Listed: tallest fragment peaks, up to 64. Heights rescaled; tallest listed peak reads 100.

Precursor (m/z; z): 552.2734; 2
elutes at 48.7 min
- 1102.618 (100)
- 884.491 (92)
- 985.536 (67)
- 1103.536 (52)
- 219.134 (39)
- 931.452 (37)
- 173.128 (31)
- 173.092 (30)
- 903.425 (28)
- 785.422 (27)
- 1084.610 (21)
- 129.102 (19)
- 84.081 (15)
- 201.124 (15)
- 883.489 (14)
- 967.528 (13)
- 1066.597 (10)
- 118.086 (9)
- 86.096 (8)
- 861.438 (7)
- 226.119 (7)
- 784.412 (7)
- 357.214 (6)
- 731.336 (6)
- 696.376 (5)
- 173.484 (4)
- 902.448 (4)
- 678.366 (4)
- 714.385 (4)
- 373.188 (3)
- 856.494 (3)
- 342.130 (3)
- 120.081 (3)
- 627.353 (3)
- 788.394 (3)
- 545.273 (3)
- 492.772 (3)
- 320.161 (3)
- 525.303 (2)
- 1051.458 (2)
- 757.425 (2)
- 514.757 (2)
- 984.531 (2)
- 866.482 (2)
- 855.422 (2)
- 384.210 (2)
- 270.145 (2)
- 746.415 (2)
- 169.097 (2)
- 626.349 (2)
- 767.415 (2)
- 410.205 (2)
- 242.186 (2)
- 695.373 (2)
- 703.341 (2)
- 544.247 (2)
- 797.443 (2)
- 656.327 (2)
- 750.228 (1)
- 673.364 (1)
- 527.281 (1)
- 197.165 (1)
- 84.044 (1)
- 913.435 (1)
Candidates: {"SLDDKPQFPG": "99%"}
PTMs: none
Molecular formula: C49H74N12O17
Calculated monoisotopic mass: 1102.5295 Da
Error: +2.5 ppm
Cleavages seen: 8 of 9
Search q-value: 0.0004
Source protein: 2-oxoisovalerate dehydrogenase subunit alpha, mitochondrial (BCKDHA, P12694)
Location: 47-56
Species: Homo sapiens
Measured neutral mass: 1102.532 Da
Ions assigned: 173.092 y2 | 320.161 y3 | 545.273 y5 | 673.364 y6 | 788.394 y7 | 903.425 y8 | 201.124 b2 | 656.327 b6 | 931.452 b8 | 514.757 b9(2+) | 913.435 b8-H2O | 173.128 a2 | 1103.536 prec | 373.188 int PQF | 84.044 imm. Q-NH3 | 84.081 imm. K-NH3 | 86.096 imm. L/I | 120.081 imm. F
Probable co-eluting peptide: KLDPATSAVTV, 2+, precursor 551.31. Ions: 118.086 y1 | 219.134 y2 | 242.186 b2 | 357.214 b3 | 525.303 b5 | 626.349 b6 | 883.489 b9 | 984.531 b10

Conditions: Sample: Homo sapiens. Which protease was used? None; the peptides were measured undigested. Spectrometer: Orbitrap Fusion.